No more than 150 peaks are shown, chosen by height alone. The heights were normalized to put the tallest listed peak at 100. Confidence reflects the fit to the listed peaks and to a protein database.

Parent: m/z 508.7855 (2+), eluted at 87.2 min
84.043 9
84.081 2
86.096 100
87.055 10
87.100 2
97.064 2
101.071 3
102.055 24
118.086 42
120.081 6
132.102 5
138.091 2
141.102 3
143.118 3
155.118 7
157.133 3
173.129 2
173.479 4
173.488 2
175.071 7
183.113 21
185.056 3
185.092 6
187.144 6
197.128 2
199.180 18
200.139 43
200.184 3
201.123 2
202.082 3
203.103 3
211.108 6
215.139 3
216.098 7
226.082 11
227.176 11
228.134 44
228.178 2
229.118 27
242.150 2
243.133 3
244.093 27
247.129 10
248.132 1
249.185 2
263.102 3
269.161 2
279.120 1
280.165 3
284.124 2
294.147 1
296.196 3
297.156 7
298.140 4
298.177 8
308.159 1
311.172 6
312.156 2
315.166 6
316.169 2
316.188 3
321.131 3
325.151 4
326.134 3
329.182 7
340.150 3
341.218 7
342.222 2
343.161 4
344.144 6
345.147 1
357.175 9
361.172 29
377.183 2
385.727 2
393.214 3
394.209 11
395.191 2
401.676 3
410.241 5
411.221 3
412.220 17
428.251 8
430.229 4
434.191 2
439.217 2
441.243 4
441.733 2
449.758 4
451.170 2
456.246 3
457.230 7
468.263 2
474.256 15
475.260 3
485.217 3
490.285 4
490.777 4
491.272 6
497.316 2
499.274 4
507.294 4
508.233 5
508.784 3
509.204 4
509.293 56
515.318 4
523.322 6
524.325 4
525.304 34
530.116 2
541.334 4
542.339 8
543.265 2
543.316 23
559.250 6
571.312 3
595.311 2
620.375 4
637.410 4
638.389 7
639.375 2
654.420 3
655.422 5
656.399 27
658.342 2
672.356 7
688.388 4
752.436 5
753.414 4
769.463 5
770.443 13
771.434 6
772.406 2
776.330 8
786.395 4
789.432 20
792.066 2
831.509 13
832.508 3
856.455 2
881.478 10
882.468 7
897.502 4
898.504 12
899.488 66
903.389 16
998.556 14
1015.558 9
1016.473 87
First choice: NLTTIINEV (99%)
Error: +1.4 ppm
Matched intensity: 59%
Protein: SCAN domain-containing protein 3 (SCAND3, Q6R2W3)
Position in protein: 1157-1165
Organism: Homo sapiens
Observed mass: 1015.556 Da
Labelled peaks: 86.096: immonium L/I, 87.055: a1, 87.100: immonium L/I isotope, 102.055: immonium E, 118.086: y1, 185.092: internal TT-H2O, 187.144: internal LT-CO, 197.128: internal LT-H2O, 199.180: internal II-CO, 200.139: a2, 200.184: internal II-CO isotope, 203.103: internal TT, 211.108: b2-NH3, 215.139: internal LT, 216.098: internal NE-CO, 226.082: internal NE-H2O, 227.176: internal II, 228.134: b2, 228.178: internal II isotope, 229.118: y2-H2O, 244.093: internal NE, 247.129: y2, 248.132: y2 isotope, 298.177: internal LTT-H2O, 311.172: b3-H2O, 312.156: b3-NH3, 316.188: internal LTT, 329.182: b3, 341.218: internal IIN, 342.222: internal IIN isotope, 343.161: y3-H2O, 344.144: y3-NH3, 345.147: y3-NH3 isotope, 357.175: internal INE, 361.172: y3, 412.220: b4-H2O, 430.229: b4, 456.246: y4-H2O, 457.230: y4-NH3, 474.256: y4, 475.260: y4 isotope, 508.784: p 2+, 515.318: a5, 525.304: b5-H2O, 543.316: b5, 638.389: b6-H2O, 639.375: b6-NH3, 656.399: b6, 688.388: y6, 752.436: b7-H2O, 753.414: b7-NH3, 770.443: b7, 771.434: y7-H2O, 772.406: y7-NH3, 789.432: y7, 881.478: b8-H2O, 899.488: b8

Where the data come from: The sample is from Homo sapiens. Recorded for this sample: run type: fraction series; strain: SK-N-MC expressing HLA-A*02:01; material: cells; health: Ewing sarcoma; treatment: untreated; extract: HLA class I peptides (bb7.2 immunoprecipitation); fraction: 7. Data were acquired on peptides that had not been treated with a protease. Instrument = Orbitrap Fusion.